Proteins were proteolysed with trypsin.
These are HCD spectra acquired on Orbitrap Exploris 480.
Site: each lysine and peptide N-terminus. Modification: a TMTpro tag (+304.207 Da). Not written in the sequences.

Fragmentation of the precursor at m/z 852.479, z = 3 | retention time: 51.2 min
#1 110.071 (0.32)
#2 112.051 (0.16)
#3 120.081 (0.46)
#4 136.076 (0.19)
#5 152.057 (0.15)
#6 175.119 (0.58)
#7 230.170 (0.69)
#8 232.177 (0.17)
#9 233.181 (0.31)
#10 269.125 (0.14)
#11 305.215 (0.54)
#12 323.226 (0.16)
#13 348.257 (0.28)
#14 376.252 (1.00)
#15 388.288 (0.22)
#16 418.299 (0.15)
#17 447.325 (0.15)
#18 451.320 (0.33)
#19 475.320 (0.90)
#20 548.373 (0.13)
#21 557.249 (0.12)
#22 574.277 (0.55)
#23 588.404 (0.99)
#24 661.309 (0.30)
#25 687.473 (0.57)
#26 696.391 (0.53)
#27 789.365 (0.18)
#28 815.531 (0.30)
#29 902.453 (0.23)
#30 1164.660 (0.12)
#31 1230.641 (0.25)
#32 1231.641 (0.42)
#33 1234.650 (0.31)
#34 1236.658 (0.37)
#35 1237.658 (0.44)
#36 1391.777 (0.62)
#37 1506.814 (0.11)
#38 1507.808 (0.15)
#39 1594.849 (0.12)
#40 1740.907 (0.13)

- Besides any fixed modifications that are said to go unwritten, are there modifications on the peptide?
  Yes, record deamidation on N8.

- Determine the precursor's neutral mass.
  (m/z − 1.00728) × 3 = 2554.415 Da.

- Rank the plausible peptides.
  AVLVQFSN[Deamidated]GKLQSPGNMR
Estimated confidence: confident

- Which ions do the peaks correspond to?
    175.119 y1
  574.277 y5
  661.309 y6
  789.365 y7
  902.453 y8
  1391.777 y10
  696.391 y10²⁺
  1506.814 y11
  1740.907 y13
  376.252 b1
  475.320 b2
  588.404 b3
  687.473 b4
  815.531 b5
  1164.660 b8
  557.249 y5-NH3
  348.257 a1
  447.325 a2
  269.125 internal PGN
  120.081 immonium F
  305.215 cleaved tag
  1507.808 y11 M+1